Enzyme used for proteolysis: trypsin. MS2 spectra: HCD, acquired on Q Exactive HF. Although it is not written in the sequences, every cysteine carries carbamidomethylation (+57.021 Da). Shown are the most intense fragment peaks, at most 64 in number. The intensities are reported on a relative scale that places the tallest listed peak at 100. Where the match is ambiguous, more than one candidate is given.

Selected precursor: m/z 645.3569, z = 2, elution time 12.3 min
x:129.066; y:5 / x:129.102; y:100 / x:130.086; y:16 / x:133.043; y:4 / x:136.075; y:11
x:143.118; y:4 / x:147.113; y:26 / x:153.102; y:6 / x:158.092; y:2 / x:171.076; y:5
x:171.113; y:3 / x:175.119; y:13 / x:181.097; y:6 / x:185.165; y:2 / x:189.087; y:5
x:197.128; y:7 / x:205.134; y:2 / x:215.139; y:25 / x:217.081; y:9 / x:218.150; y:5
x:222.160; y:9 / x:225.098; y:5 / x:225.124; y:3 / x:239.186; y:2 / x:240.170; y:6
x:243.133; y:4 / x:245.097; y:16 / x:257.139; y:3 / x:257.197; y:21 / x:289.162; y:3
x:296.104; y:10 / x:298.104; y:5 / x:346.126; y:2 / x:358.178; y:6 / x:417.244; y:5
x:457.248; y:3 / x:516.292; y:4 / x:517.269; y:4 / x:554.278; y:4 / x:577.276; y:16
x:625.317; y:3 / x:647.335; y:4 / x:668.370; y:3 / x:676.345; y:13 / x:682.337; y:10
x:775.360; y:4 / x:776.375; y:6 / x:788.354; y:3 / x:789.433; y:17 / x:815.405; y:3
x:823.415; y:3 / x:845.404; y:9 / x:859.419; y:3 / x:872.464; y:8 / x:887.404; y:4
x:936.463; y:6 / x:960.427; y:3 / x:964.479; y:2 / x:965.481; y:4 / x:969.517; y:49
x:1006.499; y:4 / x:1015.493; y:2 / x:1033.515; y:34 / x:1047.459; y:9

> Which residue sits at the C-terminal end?
It is lysine (K).

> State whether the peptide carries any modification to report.
Yes, the peptide has oxidation on M4.

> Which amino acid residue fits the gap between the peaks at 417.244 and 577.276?
gap=160.032; residue=cysteine (C) with carbamidomethylation; residue mass=160.031

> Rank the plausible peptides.
KKPM[+15.9949]LVCGGGVK (99%)

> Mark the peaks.
129.102	y1-H2O
969.517	y10-CH4SO
1033.515	y10
147.113	y1
257.197	b2
789.433	y8
577.276	y6
130.086	y1-NH3
676.345	y7
872.464	y9-CH4SO
936.463	y9
240.170	b2-NH3
358.178	int. PM[+15.9949]L
417.244	y5
133.043	C(cam) immonium
457.248	int. PM[+15.9949]LV
239.186	b2-H2O

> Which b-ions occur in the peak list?
b2.

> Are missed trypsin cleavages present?
Cleavage did not occur after K1; the total is 1.